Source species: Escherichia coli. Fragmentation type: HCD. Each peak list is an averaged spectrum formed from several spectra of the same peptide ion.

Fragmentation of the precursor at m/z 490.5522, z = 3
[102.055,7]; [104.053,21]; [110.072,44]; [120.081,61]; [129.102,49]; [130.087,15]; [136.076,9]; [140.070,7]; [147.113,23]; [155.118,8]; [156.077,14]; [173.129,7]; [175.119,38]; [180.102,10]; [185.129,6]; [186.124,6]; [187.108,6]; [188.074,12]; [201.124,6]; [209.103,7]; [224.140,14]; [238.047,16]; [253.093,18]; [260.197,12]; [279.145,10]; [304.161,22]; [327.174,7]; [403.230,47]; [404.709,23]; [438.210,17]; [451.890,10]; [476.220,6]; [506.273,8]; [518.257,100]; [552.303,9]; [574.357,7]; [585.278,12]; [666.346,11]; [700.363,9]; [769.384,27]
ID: GKHDFSS[Phospho]IDVER
Confidence: likely, 65%
Could also be: GKHDFS[Phospho]SIDVER, long shot, 30%
Taxon: Escherichia coli
Fragment annotation for the first candidate:
  175.119 y1
  304.161 y2
  403.230 y3
  518.257 y4
  186.124 b2
  438.210 b4
  585.278 b5
  700.363 y6-H3PO4
  253.093 internal-HD
  102.055 imm. E
  110.072 imm. H
  120.081 imm. F